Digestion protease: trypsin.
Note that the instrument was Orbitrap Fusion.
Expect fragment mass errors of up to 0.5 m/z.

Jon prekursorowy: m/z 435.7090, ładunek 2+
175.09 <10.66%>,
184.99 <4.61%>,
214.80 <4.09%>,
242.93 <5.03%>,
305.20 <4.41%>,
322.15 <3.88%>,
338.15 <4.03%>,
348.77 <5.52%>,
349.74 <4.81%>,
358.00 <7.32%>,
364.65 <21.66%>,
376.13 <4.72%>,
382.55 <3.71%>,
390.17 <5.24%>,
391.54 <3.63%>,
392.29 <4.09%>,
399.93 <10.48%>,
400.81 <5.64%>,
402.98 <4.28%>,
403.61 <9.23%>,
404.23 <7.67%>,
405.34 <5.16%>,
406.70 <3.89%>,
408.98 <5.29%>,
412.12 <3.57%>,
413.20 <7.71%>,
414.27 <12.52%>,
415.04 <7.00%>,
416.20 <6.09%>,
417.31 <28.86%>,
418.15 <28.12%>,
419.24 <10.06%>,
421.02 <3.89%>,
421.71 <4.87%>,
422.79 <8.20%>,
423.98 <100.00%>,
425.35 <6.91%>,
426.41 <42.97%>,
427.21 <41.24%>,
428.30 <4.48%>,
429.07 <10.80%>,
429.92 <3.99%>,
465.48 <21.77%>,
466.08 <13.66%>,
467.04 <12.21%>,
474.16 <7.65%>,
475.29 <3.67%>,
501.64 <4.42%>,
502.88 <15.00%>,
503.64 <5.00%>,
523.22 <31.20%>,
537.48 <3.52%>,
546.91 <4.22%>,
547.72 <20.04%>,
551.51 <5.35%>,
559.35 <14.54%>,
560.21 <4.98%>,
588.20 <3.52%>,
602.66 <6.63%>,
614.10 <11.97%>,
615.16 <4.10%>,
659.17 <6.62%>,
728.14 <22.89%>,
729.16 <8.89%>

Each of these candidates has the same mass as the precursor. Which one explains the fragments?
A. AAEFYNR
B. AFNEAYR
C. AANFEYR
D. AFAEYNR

(C)
Counting the matched b and y ions gives 5 for A, 4 for B, 8 for C and 3 for D.

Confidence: secure, 99%
Assignments: 175.09 -> y1, 338.15 -> y2, 467.04 -> y3, 614.10 -> y4, 728.14 -> y5, 364.65 -> y5++, 426.41 -> precursor-H2O++, 615.16 -> y4 13C, 729.16 -> y5 13C